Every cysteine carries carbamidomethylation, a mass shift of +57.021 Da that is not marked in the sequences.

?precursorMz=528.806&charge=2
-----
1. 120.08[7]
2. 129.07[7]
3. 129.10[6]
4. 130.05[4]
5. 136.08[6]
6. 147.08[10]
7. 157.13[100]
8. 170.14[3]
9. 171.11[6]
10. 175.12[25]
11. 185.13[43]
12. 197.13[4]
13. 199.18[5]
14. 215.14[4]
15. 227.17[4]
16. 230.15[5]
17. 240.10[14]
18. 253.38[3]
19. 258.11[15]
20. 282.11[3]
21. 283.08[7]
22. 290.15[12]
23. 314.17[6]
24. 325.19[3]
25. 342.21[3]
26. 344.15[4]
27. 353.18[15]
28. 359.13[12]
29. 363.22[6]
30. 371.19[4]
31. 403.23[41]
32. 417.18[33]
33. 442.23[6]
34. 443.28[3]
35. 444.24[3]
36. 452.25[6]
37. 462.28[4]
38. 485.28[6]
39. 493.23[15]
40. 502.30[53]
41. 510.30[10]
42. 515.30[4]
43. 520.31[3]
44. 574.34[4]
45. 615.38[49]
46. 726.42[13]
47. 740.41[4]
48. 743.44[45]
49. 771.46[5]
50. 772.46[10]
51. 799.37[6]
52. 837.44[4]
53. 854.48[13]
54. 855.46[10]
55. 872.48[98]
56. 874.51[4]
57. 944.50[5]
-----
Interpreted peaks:
175.12	y1
290.15	y2
403.23	y3
502.30	y4
615.38	y5
743.44	y6
872.48	y7
185.13	b2
314.17	b3
442.23	b4
485.28	y4-NH3
726.42	y6-NH3
363.22	y6-H2O++
854.48	y7-H2O
855.46	y7-NH3
157.13	a2
240.10	int(EQ-H2O)
258.11	int(EQ)
353.18	int(IEQ-H2O)
371.19	int(IEQ)
Match: AIEQLVLDR, probability 0.99
Modifications: none
Formula: C46H81N13O15
Calculated monoisotopic mass: 1055.5975 Da
Bond coverage: 7 of 8
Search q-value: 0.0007
Order not shown by the fragments: A1-I2

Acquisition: The proteins had been digested by trypsin. Fragmentation by HCD; spectra measured on LTQ Orbitrap Elite.